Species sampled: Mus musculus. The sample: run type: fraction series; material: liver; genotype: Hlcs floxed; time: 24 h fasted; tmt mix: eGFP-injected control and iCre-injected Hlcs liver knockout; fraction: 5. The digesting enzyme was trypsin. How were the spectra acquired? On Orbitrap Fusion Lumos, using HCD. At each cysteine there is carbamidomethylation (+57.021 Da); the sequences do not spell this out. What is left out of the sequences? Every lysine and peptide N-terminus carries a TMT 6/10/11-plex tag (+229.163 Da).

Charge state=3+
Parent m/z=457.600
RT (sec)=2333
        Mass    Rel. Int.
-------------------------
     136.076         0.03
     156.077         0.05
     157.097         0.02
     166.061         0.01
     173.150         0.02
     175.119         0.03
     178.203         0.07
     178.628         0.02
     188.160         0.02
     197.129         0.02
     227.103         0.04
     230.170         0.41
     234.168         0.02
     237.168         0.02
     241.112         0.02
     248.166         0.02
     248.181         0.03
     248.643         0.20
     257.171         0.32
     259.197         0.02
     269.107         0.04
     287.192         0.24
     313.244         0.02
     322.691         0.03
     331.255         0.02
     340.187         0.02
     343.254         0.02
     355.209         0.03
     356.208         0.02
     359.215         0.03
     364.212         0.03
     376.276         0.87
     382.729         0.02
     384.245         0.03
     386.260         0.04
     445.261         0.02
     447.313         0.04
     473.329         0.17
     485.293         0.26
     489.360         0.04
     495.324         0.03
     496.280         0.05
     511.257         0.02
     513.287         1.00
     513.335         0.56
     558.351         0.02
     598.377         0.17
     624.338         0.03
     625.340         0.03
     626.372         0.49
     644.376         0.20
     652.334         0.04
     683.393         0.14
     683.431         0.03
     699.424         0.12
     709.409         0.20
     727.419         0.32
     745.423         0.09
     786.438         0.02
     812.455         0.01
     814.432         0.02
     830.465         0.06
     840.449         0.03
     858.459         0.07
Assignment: GPELTMHK
Confidence: almost certain
Chemical formula: C55[13C]8H105N13[15N]2O16S | Calculated monoisotopic mass: 1369.7794 Da | Bond coverage: 7 of 7 | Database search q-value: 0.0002 | Taxon: Mus musculus
Annotation: 376.276 -> y1, 513.335 -> y2, 257.171 -> y2++, 644.376 -> y3, 322.691 -> y3++, 745.423 -> y4, 287.192 -> b1, 384.245 -> b2, 513.287 -> b3, 626.372 -> b4, 727.419 -> b5, 858.459 -> b6, 495.324 -> y2-H2O, 364.212 -> y4-H2O++, 709.409 -> b5-H2O, 840.449 -> b6-H2O, 259.197 -> a1, 485.293 -> a3, 598.377 -> a4, 699.424 -> a5, 830.465 -> a6, 227.103 -> int PE, 241.112 -> int MH-CO, 269.107 -> int MH, 340.187 -> int PEL, 230.170 -> whole tag